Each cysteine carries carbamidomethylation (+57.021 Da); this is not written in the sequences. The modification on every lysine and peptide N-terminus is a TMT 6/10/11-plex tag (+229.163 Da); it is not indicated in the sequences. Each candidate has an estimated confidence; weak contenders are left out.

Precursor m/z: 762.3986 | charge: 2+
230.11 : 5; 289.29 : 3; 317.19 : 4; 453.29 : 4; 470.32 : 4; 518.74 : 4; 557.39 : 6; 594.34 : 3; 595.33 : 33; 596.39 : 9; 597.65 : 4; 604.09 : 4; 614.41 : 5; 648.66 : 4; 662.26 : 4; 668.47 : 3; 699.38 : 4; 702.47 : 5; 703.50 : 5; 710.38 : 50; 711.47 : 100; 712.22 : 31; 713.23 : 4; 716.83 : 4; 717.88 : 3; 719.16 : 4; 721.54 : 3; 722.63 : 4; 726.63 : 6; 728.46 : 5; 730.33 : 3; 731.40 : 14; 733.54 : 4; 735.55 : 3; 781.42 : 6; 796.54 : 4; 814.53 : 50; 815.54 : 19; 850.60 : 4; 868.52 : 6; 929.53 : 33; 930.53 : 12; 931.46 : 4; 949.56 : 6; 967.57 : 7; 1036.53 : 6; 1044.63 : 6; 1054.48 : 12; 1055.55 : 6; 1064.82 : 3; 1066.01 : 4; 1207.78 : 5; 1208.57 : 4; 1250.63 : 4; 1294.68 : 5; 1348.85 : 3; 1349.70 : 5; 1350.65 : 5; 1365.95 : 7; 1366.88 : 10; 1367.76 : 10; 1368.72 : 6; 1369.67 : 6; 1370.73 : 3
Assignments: y4 (470.32), y5 (557.39), y8 (814.53), y9 (929.53), y10 (1044.63), y11 (1207.78), b1 (317.19), b3 (595.33), b4 (710.38), b5 (781.42), b6 (868.52), b7 (967.57), b8 (1054.48), b10 (1250.63), b11 (1349.70), y4-NH3 (453.29), y8-H2O (796.54), b7-H2O (949.56), b8-H2O (1036.53), a1 (289.29), b3 isotope (596.39), y8 isotope (815.54), y9 isotope (930.53), b8 isotope (1055.55), b11 isotope (1350.65)
Best hit: SYDDASVSPVVR
Match probability: 99%
Precursor mass error: -0.2 ppm; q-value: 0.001; Precursor neutral mass: 1522.783 Da; Residues the ladder does not order: P9-V10

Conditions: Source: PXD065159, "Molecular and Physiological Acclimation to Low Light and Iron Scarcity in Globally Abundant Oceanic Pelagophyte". The origin of the sample is Pelagomonas calceolata. The sample: strain: CCMP1756; material: cells; medium: Aquil synthetic seawater; mixed conditions: iron replete, deplete and resupply at high and low light, day and night, plus pooled reference; fraction: 10. Digestion was done with trypsin. Instrument and fragmentation method: LTQ Orbitrap Velos, CID. MS2 resolution: low (0.5 m/z tolerance).